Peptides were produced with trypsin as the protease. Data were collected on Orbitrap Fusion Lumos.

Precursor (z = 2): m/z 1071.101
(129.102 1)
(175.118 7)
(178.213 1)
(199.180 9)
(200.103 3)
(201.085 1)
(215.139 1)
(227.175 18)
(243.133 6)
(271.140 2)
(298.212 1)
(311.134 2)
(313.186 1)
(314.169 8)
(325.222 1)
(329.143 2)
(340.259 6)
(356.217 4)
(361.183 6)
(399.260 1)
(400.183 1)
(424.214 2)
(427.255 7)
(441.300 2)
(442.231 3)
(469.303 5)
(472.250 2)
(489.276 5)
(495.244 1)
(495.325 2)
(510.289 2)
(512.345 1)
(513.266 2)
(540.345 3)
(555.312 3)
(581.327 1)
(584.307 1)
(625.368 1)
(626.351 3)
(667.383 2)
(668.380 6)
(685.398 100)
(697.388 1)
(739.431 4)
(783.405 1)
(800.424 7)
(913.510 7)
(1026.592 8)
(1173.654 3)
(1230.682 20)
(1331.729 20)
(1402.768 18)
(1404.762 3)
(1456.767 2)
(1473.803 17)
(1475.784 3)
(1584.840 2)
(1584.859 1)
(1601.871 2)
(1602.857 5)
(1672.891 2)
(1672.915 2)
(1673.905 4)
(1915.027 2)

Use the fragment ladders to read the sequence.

The precursor sits at m/z 1071.101 with charge 2+, so the neutral mass is 2140.187 Da.

y series from the C-terminal end, starting value H2O + H+ (19.018):
y1 175.118: +156.100 = R
y? 361.183: +186.065 = tentatively W, or A + D, or E + G, order unknown
y? 489.276: +128.093 = K
y? 685.398: +196.122 = tentatively P + V, order unknown
y? 800.424: +115.026 = D
y? 913.510: +113.086 = L/I
y? 1026.592: +113.082 = L/I
y? 1173.654: +147.062 = F
y? 1230.682: +57.028 = G
y? 1331.729: +101.047 = T
y? 1402.768: +71.039 = A
y? 1473.803: +71.035 = A
y? 1601.871: +128.068 = Q
y? 1672.891: +71.020 = A
y? 1915.027: +242.136 = tentatively E + L/I, or K + N, order unknown
How far from the last y ion to MH+? 226.17 = possibly L/I + L/I

Here is the b series, read from the N-terminus and starting from a proton (1.007):
b2 227.175: +226.168 = possibly L/I + L/I
b3 340.259: +113.084 = L/I
b4 469.303: +129.044 = E
b? 739.431: +270.128 = tentatively N + R, order unknown

What the steps support is [226.168]LEAQAATGFLLD[196.122]K[186.065]R; they leave the rest open. L stands for leucine or isoleucine, which have the same mass.

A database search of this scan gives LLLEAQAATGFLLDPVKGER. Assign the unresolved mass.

LL weighs 226.168, for the gap of 226.168.
PV weighs 196.121, for the gap of 196.122.
GE weighs 186.064, for the gap of 186.065.
Its calculated mass is 2140.189 Da, and the precursor gives 2140.187.

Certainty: firm, 99%
Fragment annotation: 685.398: y6 | 1230.682: y11 | 1331.729: y12 | 227.175: b2 | 1402.768: y13 | 1473.803: y14 | 199.180: a2 | 314.169: internal LEA | 1026.592: y9 | 800.424: y7 | 913.510: y8 | 427.255: internal LLEA | 175.118: y1 | 243.133: internal LE | 361.183: y3 | 340.259: b3 | 489.276: y4 | 469.303: b4 | 356.217: internal LLE | 1673.905: y16 13C | 739.431: b7 | 200.103: internal AQ | 442.231: internal LEAQ | 1173.654: y10 | 311.134: internal EAQ-18 | 329.143: internal EAQ | 271.140: internal AQA | 1915.027: y18 | 1601.871: y15 | 1672.891: y16 | 1584.840: y15-17 | 1456.767: y14-17 | 667.383: y6-18 | 472.250: y4-17 | 400.183: internal EAQA | 783.405: y7-17 | 215.139: internal LE-28 | 325.222: internal PVK | 201.085: internal EA